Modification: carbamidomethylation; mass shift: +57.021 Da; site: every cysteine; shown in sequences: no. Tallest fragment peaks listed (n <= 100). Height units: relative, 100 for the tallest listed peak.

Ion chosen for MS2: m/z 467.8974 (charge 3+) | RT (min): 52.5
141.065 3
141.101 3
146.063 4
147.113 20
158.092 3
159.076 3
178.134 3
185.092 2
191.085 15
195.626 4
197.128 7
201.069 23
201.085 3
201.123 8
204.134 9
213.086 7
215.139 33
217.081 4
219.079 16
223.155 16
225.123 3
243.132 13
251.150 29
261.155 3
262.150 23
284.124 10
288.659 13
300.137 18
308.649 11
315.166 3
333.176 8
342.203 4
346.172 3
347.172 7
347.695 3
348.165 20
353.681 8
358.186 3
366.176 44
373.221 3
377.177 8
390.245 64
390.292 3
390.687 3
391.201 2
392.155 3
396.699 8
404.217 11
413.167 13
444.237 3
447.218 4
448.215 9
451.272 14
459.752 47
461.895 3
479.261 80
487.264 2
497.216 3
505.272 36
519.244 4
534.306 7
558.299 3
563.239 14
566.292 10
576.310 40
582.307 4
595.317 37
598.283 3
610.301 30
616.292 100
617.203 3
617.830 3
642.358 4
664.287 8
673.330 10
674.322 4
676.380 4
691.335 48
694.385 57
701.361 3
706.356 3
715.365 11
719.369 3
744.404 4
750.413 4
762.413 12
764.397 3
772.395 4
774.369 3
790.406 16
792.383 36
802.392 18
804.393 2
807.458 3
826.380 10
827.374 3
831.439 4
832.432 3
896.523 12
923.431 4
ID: HLDLMTDADSRK (99%)
Modifications: none
Molecular formula: C57H96N18O21S
Calculated monoisotopic mass: 1400.6718 Da
Mass error: -1.0 ppm
Matched intensity: 43%
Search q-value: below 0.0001
Protein match: Lysine--tRNA ligase (lysS, Q6MKP9)
Neutral mass: 1400.670 Da
Fragment matches:
147.113: y1
195.626: y3++
217.081: int TD
223.155: a2
251.150: b2
288.659: y5++
342.203: int LDL
346.172: y6++
347.172: b6-H2O++
348.165: b3-H2O
366.176: b3
373.221: y3-NH3
390.245: y3
396.699: y7++
461.895: p-H2O+++
479.261: b4
487.264: y4-H2O
505.272: y4
558.299: y5-H2O
576.310: y5
582.307: a5
610.301: b5
673.330: y6-H2O
691.335: y6
774.369: y7-H2O
792.383: y7
826.380: b7
923.431: y8
Likely also present: MSVPDAEGK (2+), giving y2 204.134, b2 219.079, y3 333.176, y4 404.217, y5 519.244, y6 616.292, y7 715.365, y8 802.392

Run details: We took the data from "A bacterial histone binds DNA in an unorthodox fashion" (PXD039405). Recorded for this sample: organism: Bdellovibrio bacteriovorus; material: cells; extract: whole cell extract; method: Q Exactive, HCD, 120 min gradient. Cleaved with trypsin. For these spectra the fragmentation method was HCD.